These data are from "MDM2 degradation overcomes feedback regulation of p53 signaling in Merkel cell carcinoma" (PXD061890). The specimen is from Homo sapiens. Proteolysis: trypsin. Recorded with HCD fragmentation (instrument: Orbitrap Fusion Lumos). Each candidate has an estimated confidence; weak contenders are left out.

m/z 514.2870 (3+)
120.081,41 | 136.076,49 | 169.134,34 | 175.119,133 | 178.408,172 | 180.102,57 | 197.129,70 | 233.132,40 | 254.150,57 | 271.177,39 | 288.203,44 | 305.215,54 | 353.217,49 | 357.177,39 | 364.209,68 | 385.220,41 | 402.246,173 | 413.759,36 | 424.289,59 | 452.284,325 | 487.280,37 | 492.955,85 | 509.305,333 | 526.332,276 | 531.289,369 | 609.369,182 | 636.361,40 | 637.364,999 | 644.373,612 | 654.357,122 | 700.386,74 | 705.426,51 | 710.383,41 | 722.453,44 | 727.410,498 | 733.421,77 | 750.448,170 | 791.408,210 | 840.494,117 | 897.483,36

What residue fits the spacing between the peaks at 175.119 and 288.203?
The observed gap, 113.084, agrees with the residue mass of leucine or isoleucine (L/I), 113.084.

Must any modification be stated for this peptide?
Yes; a TMTpro tag on the N-terminus and oxidation on M5.

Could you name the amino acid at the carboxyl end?
It is arginine (R).

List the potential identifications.
[TMTpro]-FGQIM[Oxidation]IENLR
How sure: 0.99

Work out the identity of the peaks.
y1 (175.119), y2 (288.203), y3 (402.246), y4 (531.289), y5 (644.373), y6 (791.408), b1 (452.284), b2 (509.305), b3 (637.364), b4 (750.448), b5 (897.483), y2-NH3 (271.177), y3-NH3 (385.220), y6-CH4SO (727.410), y7-CH4SO (840.494), b4-NH3 (733.421), a1 (424.289), a3 (609.369), a4 (722.453), precursor-CH4SO+++ (492.955), int IEN (357.177), immonium F (120.081), cleaved tag (305.215)